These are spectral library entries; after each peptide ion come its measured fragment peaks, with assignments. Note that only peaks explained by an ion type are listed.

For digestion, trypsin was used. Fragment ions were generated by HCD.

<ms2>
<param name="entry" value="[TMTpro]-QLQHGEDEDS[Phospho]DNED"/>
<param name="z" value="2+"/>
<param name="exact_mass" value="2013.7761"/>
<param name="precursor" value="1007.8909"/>
<masses>110.0706 245.0753 305.2122 405.2761 433.2704 439.1546 518.3589 546.3541 556.7830 621.3043 646.4163 669.8121 674.4116 676.2020 678.8170 713.3282 770.8414 783.4747 805.2450 811.4696 827.8621 868.4904 892.3835 958.9016 997.5327 999.3785 1112.5580 1241.5989 1243.3875 1356.6270</masses>
<heights>15 12 7 6 50 12 10 42 58 38 7 6 100 6 31 27 57 21 6 49 44 10 36 67 24 6 35 13 19 7</heights>
<ion>"immonium H" "y2-H2O" "cleaved tag" "a1" "b1" "HGED internal" "a2" "b2" "b7++" "b8++" "a3" "b9-H2O++" "b3" "y6-H3PO4" "b9++" "b10-H3PO4++" "b11-H3PO4++" "a4" "y7-H3PO4" "b4" "b12-H3PO4++" "b5" "b13-H3PO4++" "parent-H3PO4++" "b6" "parent-NH3++" "b7" "b8" "y11-H3PO4" "b9"</ion>
</ms2>
Match probability: 0.99

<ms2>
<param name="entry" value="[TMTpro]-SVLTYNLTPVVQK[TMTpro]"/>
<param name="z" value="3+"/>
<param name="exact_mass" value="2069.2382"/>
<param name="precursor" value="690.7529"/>
<masses>136.0747 169.1323 197.1270 228.1333 278.1116 296.1950 298.1739 305.2122 379.1592 392.2441 437.7851 451.3171 488.3091 491.3117 562.3489 579.3755 604.3954 661.4204 678.4434 687.4321 705.4421 777.5101 850.4936 868.5039 874.5628 975.6094 982.5468 1095.6302 1178.6643 1196.6775</masses>
<heights>29 23 27 5 16 10 6 11 7 9 32 65 5 18 16 55 44 6 49 22 53 8 12 19 100 9 52 16 6 20</heights>
<ion>"immonium Y" "PV-CO internal" "PV internal" "NL internal" "YN internal" "PVV internal" "TPV internal" "cleaved tag" "TYN internal" "b1" "y5++" "y1" "y6++" "b2" "y2-NH3" "y2" "b3" "y3-NH3" "y3" "b4-H2O" "b4" "y4" "b5-H2O" "b5" "y5" "y6" "b6" "b7" "b8-H2O" "b8"</ion>
</ms2>
Match probability: 0.99